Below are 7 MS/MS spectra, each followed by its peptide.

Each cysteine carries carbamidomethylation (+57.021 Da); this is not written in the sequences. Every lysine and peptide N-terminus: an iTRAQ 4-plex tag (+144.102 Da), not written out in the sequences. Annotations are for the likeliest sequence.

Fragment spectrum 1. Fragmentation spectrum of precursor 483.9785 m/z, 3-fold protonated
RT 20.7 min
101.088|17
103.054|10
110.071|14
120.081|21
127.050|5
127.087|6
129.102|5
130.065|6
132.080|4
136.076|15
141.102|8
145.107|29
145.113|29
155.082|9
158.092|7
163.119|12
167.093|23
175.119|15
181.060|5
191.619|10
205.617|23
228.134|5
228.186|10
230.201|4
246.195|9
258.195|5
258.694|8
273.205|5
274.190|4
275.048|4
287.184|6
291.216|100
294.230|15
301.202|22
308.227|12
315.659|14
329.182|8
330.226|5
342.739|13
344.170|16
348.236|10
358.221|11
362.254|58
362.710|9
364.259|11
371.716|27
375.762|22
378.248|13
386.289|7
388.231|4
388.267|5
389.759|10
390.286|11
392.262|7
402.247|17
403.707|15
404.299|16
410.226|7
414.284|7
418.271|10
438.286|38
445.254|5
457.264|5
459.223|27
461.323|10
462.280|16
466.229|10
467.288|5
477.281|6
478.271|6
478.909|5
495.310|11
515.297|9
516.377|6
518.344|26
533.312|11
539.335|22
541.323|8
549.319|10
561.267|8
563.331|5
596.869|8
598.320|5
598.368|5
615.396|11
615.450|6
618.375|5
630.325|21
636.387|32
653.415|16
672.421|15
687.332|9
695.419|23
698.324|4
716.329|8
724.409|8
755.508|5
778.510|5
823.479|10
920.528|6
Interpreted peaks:
291.22,y1 +K
362.25,y2 +A
461.32,y3 +V
518.34,y4 +G
615.40,y5 +P
672.42,y6 +G
516.38,b2 +VK
258.69,b2(2+)
615.45,b3 +V
308.23,b3(2+)
778.51,b4 +Y
389.76,b4(2+)
418.27,b5(2+) +G
495.31,b7(2+) +PG
273.21,y1-18
274.19,y1-17
598.37,y5-17
228.13,internal GVA
136.08,imm(Y)
Candidate: VKVYGPGVAK
P(correct): 99%
Alternatives: n/a
Mods: only the fixed ones; Chemical formula: C60[13C]9H116N15[15N]3O15; Calculated mass: 1448.9081 Da; Taxon: Homo sapiens; Observed mass: 1448.914 Da

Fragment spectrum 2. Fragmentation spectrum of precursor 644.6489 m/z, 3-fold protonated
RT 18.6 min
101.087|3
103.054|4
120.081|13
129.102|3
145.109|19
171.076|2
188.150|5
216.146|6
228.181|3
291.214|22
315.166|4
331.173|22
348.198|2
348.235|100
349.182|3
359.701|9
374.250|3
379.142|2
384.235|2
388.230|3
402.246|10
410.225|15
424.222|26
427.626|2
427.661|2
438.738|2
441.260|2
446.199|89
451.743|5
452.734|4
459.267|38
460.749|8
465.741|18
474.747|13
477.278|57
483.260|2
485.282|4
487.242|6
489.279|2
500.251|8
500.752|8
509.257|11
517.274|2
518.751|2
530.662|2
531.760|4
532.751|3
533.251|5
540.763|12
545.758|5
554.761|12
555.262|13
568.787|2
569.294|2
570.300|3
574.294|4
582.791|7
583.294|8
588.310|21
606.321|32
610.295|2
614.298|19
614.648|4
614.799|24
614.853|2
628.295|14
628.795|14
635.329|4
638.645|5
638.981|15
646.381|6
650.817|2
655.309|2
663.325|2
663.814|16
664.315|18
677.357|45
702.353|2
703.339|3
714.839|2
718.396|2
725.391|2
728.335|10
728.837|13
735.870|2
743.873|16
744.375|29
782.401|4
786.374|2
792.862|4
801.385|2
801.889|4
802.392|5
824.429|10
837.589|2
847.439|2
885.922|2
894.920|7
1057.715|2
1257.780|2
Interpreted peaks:
291.21,y1 +K
348.24,y2 +G
477.28,y3 +E
606.32,y4 +E
677.36,y5 +A
824.43,y6 +F
743.87,y10(2+)
801.39,y11(2+) +D
216.15,b1 +A
331.17,b2 +D
446.20,b3 +D
718.40,b4 +K
359.70,b4(2+)
847.44,b5 +E
424.22,b5(2+)
474.75,b6(2+) +T
554.76,b7(2+) +C
628.30,b8(2+) +F
663.81,b9(2+) +A
728.34,b10(2+) +E
792.86,b11(2+) +E
459.27,y3-18
588.31,y4-18
465.74,b6-18(2+)
545.76,b7-18(2+)
188.15,a1
638.65,parent-18(3+)
374.25,internal KE-28
379.14,internal CFA
384.24,internal KE-18
388.23,internal DK
402.25,internal KE
517.27,internal DKE
663.33,internal KETC
120.08,imm(F)
145.11,whole tag
555.26,b7(2+) 13C
628.80,b8(2+) 13C
664.32,b9(2+) 13C
728.84,b10(2+) 13C
744.38,y10(2+) 13C
Candidate: ADDKETCFAEEGK
P(correct): 99%
Alternatives: n/a
Mods: only the fixed ones; Chemical formula: C73[13C]9H130N19[15N]3O29S; Calculated mass: 1930.9308 Da; Taxon: Homo sapiens; Observed mass: 1930.925 Da

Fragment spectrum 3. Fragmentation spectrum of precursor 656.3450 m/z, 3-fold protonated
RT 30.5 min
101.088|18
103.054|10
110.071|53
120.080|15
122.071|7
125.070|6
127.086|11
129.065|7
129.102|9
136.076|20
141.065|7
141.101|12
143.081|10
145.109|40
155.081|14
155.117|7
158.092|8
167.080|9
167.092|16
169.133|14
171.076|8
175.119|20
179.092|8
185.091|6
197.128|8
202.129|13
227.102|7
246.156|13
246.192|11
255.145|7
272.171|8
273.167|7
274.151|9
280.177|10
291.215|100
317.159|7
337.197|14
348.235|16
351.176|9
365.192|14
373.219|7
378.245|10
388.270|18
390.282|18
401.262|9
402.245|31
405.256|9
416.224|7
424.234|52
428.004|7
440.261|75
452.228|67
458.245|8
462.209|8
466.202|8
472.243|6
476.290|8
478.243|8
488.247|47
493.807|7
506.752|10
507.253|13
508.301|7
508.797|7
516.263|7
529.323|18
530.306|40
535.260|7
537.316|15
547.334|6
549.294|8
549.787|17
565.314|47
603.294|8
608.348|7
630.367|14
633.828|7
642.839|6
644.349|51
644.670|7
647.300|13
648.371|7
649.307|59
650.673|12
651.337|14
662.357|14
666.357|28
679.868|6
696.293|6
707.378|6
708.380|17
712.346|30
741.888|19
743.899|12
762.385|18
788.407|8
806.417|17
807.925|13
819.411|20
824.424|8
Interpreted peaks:
175.12,y1 +R
272.17,y2 +P
440.26,y4 +PA
666.36,y6 +PE
824.42,y8 +GT
452.23,b3 +SGY
565.31,b4 +I
662.36,b5 +P
806.42,b7 +SG
472.24,b8(2+) +H
651.34,b12(2+)
158.09,y1-17
255.15,y2-17
644.35,b5-18
788.41,b7-18
506.75,b9-18(2+)
424.23,a3
537.32,a4
650.67,parent-17(3+)
466.20,internal PSGHS
110.07,imm(H)
136.08,imm(Y)
145.11,whole tag
Candidate: SGYIPSGHSLGTPEPAPR
P(correct): 99%
Alternatives: n/a
Mods: only the fixed ones; Chemical formula: C84[13C]3H135N24[15N]O27; Calculated mass: 1966.0030 Da; Taxon: Homo sapiens; Observed mass: 1966.013 Da

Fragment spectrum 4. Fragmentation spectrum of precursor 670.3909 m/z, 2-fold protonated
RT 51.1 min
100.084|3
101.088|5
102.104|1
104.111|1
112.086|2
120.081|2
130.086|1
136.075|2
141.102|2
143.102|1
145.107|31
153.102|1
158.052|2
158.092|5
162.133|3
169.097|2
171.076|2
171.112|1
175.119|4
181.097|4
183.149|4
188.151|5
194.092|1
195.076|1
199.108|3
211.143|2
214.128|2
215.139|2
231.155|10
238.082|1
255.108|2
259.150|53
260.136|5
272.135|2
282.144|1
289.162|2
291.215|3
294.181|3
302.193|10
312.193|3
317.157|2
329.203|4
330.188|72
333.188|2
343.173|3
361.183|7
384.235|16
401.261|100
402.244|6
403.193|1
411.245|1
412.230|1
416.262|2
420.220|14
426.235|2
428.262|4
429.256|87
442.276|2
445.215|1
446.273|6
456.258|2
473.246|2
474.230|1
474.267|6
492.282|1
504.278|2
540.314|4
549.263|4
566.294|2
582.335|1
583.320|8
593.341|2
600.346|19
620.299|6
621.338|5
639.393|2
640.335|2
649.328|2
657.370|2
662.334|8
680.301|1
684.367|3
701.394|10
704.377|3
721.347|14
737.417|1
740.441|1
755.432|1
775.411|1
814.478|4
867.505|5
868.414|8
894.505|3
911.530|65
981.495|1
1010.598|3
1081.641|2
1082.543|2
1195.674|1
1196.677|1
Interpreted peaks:
175.12,y1 +R
289.16,y2 +N
402.24,y3 +L
600.35,y5 +PT
701.39,y6 +T
814.48,y7 +I
911.53,y8 +P
1010.60,y9 +V
1081.64,y10 +A
259.15,b1 +N
330.19,b2 +A
429.26,b3 +V
639.39,b5 +PI
740.44,b6 +T
158.09,y1-17
272.14,y2-17
384.24,y3-18
582.34,y5-18
583.32,y5-17
684.37,y6-17
894.51,y8-17
411.25,b3-18
412.23,b3-17
231.16,a1
302.19,a2
401.26,a3
171.11,internal AV
181.10,internal TP-18
183.15,internal PI-28
199.11,internal TP
211.14,internal PI
215.14,internal IT
294.18,internal PIT-18
312.19,internal PIT
426.24,internal PTLN
112.09,imm(R-17)
Candidate: NAVPITPTLNR
P(correct): 99%
Alternatives: n/a
Mods: only the fixed ones; Chemical formula: C56[13C]3H102N17[15N]O17; Calculated mass: 1338.7741 Da; Taxon: Bos taurus; Observed mass: 1338.767 Da

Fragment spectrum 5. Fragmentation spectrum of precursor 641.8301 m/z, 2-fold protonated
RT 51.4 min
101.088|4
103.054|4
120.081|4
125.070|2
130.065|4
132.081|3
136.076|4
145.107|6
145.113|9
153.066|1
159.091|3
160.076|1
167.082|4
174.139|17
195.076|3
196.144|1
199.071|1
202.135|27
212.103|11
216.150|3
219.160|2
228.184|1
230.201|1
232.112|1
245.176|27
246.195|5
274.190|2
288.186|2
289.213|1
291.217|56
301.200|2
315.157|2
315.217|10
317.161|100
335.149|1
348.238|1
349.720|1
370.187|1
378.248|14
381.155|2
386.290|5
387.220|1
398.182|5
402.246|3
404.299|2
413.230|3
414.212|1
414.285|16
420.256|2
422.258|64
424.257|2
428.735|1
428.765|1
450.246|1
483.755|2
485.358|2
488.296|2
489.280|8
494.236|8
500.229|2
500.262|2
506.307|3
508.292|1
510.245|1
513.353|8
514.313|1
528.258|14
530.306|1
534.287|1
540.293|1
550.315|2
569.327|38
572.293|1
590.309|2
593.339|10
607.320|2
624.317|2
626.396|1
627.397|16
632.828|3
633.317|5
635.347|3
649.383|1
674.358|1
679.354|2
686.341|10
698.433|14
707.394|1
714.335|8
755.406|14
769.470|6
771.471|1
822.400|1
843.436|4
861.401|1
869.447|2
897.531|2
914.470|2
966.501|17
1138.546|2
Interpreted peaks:
291.22,y1 +K
422.26,y2 +M
569.33,y3 +F
755.41,y4 +W
869.45,y5 +N
966.50,y6 +P
483.76,y6(2+)
202.14,b1 +G
317.16,b2 +D
414.21,b3 +P
528.26,b4 +N
714.34,b5 +W
861.40,b6 +F
274.19,y1-17
510.25,b4-18
174.14,a1
500.26,a4
686.34,a5
632.83,parent-18(2+)
633.32,parent-17(2+)
212.10,internal PN
398.18,internal PNW
120.08,imm(F)
159.09,imm(W)
Candidate: GDPNWFMK
P(correct): 99%
Alternatives: n/a
Mods: only the fixed ones; Chemical formula: C54[13C]6H87N13[15N]2O14S; Calculated mass: 1281.6420 Da; Taxon: Homo sapiens; Observed mass: 1281.646 Da

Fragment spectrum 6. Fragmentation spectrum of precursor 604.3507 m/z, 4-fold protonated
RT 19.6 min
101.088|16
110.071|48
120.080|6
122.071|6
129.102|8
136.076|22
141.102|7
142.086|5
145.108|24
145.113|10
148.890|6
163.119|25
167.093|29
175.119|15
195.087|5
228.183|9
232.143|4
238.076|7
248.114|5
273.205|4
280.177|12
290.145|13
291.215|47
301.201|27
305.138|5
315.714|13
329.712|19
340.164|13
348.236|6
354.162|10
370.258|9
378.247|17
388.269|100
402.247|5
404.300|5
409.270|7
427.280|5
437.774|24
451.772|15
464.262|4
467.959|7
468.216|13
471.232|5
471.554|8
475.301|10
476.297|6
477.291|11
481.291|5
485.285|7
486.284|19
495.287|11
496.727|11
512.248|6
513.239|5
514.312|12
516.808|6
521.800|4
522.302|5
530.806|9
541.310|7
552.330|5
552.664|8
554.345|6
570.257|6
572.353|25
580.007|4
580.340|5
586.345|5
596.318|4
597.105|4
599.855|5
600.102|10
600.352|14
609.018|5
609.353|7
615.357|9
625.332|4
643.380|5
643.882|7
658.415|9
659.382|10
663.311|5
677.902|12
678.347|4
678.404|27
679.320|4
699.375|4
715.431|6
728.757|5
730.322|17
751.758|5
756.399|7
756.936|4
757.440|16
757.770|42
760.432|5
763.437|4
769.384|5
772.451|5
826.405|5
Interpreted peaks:
291.22,y1 +K
388.27,y2 +P
475.30,y3 +S
572.35,y4 +P
659.38,y5 +S
760.43,y6 +T
677.90,y10(2+)
756.94,y12(2+) +SA
232.14,b1 +S
658.42,b4 +GPK
329.71,b4(2+)
451.77,b6(2+) +PF
495.29,b7(2+) +S
530.81,b8(2+) +A
715.43,b10(2+) +PK
477.29,b10(3+)
552.33,b12(3+) +PQ
273.21,y1-18
370.26,y2-18
554.35,y4-18
486.28,b7-18(2+)
521.80,b8-18(2+)
599.86,parent-18(4+)
600.10,parent-17(4+)
427.28,internal GPK
772.45,internal PKPFSA
120.08,imm(F)
145.11,whole tag
522.30,b8-18(2+) 13C
552.66,b12(3+) 13C
600.35,parent-17(4+) 13C
Candidate: SGPKPFSAPKPQTSPSPK
P(correct): 99%
Alternatives: n/a
Mods: only the fixed ones; Chemical formula: C99[13C]12H180N26[15N]4O29; Calculated mass: 2413.3816 Da; Taxon: Homo sapiens; Observed mass: 2413.374 Da

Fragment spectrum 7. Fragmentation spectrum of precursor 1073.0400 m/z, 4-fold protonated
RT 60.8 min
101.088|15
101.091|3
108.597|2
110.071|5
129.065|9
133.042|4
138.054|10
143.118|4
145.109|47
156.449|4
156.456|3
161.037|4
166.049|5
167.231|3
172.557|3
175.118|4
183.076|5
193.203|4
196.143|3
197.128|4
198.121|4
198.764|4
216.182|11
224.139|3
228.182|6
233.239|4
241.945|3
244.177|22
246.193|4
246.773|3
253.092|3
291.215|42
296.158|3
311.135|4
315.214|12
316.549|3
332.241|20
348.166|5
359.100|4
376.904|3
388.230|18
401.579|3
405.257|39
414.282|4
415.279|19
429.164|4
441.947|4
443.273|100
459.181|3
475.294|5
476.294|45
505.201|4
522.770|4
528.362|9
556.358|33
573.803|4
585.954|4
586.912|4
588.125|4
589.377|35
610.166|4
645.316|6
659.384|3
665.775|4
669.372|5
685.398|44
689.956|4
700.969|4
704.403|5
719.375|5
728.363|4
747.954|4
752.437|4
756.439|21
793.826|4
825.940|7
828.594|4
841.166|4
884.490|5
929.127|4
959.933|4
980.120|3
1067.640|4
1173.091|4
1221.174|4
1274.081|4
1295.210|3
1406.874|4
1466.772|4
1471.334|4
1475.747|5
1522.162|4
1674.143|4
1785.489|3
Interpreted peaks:
291.22,y1 +K
405.26,y2 +N
476.29,y3 +A
589.38,y4 +I
704.40,y5 +D
825.94,y12(2+)
244.18,b1 +V
315.21,b2 +A
443.27,b3 +Q
556.36,b4 +L
685.40,b5 +E
756.44,b6 +A
884.49,b7 +Q
388.23,y2-17
216.18,a1
415.28,a3
528.36,a4
253.09,internal HD
645.32,internal PCKD
110.07,imm(H)
133.04,imm(C(cam))
145.11,whole tag
Candidate: VAQLEAQCQEPCKDTVQIHDITGKDCQDIANK
P(correct): 90%
Alternatives: n/a
Mods: only the fixed ones; Chemical formula: C168[13C]12H298N50[15N]4O60S3; Calculated mass: 4288.1373 Da; Taxon: Homo sapiens; Observed mass: 4288.131 Da

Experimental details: The analysed material came from Homo sapiens. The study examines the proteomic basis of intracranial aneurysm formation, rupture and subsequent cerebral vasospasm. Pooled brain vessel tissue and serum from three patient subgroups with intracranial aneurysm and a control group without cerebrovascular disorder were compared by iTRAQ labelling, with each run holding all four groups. Sample details: material: brain vessel tissue; groups in itraq mix: control and three intracranial aneurysm subgroups (pooled). The peptides result from digestion with trypsin. Note that the data were acquired on LTQ Orbitrap with HCD fragmentation.